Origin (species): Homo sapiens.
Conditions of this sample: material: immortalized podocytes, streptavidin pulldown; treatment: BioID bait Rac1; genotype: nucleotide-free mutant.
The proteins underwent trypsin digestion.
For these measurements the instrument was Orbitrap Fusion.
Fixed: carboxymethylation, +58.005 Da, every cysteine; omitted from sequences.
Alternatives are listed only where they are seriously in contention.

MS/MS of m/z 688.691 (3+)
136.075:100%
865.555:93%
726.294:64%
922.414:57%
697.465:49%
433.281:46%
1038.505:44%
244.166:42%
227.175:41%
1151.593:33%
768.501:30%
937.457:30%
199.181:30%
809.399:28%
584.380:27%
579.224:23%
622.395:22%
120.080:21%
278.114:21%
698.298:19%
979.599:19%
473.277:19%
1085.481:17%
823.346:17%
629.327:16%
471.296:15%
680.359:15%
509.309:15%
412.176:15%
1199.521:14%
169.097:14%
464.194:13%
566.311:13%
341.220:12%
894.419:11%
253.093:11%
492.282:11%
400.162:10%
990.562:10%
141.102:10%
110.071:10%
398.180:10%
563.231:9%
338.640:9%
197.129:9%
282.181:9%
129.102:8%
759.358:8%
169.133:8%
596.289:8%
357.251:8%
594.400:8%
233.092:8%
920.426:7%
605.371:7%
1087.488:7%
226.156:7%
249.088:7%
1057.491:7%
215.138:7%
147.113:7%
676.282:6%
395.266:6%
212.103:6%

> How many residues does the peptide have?
A total of 17 residues.

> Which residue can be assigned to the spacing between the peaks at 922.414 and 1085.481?
The peaks are 163.067 apart, matching tyrosine (Y) with residue mass 163.063.

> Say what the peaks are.
136.075 is imm. Y, 865.555 is y8, 726.294 is b5, 922.414 is b7, 697.465 is y6, 433.281 is y8++, 244.166 is y2, 227.175 is internal LL, 768.501 is y7, 199.181 is internal LL-CO, 584.380 is y5, 579.224 is b4, 622.395 is internal PALLNL, 120.080 is imm. F, 278.114 is internal YN, 698.298 is a5, 979.599 is y9, 1085.481 is b8, 823.346 is b6, 471.296 is y4, 509.309 is internal PALLN, 412.176 is b6++, 1199.521 is b9, 169.097 is internal PA, 464.194 is b3, 341.220 is internal LLN, 894.419 is a7, 253.093 is internal HD, 400.162 is internal HDF, 141.102 is internal PA-CO, 110.071 is imm. H, 563.231 is internal YHDF, 197.129 is internal PV, 282.181 is internal PAL, 129.102 is y1-H2O, 169.133 is internal PV-CO, 357.251 is y3, 226.156 is y2-H2O, 147.113 is y1, 395.266 is internal PALL, 212.103 is internal NP

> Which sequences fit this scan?
1. YYHDFPVYNPALLNLPK (confident, 99%)

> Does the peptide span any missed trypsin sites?
No missed cleavages.